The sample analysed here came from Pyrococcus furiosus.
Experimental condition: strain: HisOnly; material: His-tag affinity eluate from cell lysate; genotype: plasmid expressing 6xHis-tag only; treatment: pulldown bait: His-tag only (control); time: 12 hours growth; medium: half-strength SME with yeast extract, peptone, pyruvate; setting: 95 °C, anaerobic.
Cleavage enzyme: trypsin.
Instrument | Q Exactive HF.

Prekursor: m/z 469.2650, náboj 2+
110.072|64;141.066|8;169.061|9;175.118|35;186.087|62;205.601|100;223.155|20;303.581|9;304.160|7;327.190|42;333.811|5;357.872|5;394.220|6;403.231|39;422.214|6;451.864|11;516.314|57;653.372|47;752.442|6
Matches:
* ANVHIVER (prob. 99%)
Modifications: none | Elemental formula: C40H68N14O12 | Calculated mass: 936.5141 Da | Protein's organism: Pyrococcus furiosus | Residues whose order the peaks leave open: A1-N2
Fragment annotation: {"Imm-H": 110.072, "b2-NH3": 169.061, "y1": 175.118, "b2": 186.087, "y2": 304.160, "y5²⁺": 327.190, "a4": 394.220, "y3": 403.231, "b4": 422.214, "y4": 516.314, "y5": 653.372, "y6": 752.442}